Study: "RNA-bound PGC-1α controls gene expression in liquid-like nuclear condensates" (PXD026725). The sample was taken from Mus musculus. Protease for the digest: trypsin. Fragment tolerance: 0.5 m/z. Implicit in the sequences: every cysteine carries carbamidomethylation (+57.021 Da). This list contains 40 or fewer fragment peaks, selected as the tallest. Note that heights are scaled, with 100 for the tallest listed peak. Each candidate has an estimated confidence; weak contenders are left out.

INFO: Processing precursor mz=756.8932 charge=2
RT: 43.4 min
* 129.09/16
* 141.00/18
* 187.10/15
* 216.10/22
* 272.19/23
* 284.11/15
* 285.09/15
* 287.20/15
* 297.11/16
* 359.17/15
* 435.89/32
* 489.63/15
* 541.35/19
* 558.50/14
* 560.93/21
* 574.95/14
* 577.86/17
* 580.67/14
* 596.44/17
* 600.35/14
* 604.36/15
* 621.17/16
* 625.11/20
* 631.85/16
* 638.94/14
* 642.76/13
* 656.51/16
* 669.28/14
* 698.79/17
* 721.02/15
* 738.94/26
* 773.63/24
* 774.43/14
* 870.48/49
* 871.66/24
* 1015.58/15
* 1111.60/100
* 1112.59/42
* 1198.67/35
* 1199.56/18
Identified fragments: 272.19 is y2 +PR, 870.48 is y7, 435.89 is y7(2+), 1111.60 is y10 +PGS, 1198.67 is y11 +S, 129.09 is b2 +AG, 216.10 is b3 +S, 297.11 is b4-H2O, 287.20 is a4, 871.66 is y7 M+1, 1112.59 is y10 M+1, 1199.56 is y11 M+1
First choice: AGSVSPGSPPYLQPR
How sure: very strong
PTMs: none; Elemental formula: C67H105N19O21; Monoisotopic mass: 1511.7732 Da; Explained intensity: 46%; Precursor neutral mass: 1511.772 Da; Order taken from the database: A1-G2, P6-S8, P9-Q13, P14-R15